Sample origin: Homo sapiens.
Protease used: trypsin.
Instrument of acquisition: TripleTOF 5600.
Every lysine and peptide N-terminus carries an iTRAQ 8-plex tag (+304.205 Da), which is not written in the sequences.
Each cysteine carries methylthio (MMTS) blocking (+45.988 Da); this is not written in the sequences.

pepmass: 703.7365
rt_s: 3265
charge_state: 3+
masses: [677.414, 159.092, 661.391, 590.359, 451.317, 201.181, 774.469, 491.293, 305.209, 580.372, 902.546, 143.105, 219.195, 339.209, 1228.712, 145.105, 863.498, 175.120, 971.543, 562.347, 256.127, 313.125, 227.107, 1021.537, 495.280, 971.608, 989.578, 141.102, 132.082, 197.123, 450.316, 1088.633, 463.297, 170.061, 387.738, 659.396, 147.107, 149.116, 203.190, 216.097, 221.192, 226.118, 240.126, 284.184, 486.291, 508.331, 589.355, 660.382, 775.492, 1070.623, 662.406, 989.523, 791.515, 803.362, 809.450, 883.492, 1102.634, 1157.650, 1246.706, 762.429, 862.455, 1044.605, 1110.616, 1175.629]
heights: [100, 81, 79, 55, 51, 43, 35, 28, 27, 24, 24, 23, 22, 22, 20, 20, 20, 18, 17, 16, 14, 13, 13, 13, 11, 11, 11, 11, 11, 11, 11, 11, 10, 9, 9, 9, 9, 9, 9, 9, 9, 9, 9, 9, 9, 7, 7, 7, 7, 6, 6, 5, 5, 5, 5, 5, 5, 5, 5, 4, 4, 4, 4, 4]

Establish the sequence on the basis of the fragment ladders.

The precursor sits at m/z 703.7365 with charge 3+, so the neutral mass is 2108.188 Da.

y ladder, starting at 19.018 for water plus a proton, read from the C-terminus:
y1 451.317: +432.299 = K(+304.21)
y2 580.372: +129.055 = E
y3 677.414: +97.042 = P
y4 863.498: +186.084 = W
Taking the last y ion from MH+ leaves 1245.70 = a gap, not read here

b ions in order from the N-terminus, measured from a proton (1.007):
b1 491.293: +490.286 = W with the terminal +304.21
b2 590.359: +99.066 = V
b3 661.391: +71.032 = A
b4 774.469: +113.078 = L/I
b5 902.546: +128.077 = Q
b6 989.578: +87.032 = S
b7 1088.633: +99.055 = V
b9 1246.706: +158.073 = possibly A + S, or G + T

Result: WVALQSV(158.073 Da)WPEK, incomplete where a mass is shown. L is written for L/I.

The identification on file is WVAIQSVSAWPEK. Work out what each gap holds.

Gap 158.073 -> SA (158.069)
The whole peptide comes to 2108.188 Da, against 2108.188 measured.

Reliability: confident
Explained peaks: 159.092: immonium W, 216.097: QS internal, 339.209: y3++, 451.317: y1+, 463.297: a1+, 491.293: b1+, 562.347: y2-H2O+, 580.372: y2+, 590.359: b2+, 659.396: y3-H2O+, 660.382: y3-NH3+, 661.391: b3+, 677.414: y3+, 774.469: b4+, 863.498: y4+, 902.546: b5+, 971.543: b6-H2O+, 989.578: b6+, 1070.623: b7-H2O+, 1088.633: b7+, 1102.634: y7-H2O+, 1157.650: b8-H2O+, 1228.712: b9-H2O+, 1246.706: b9+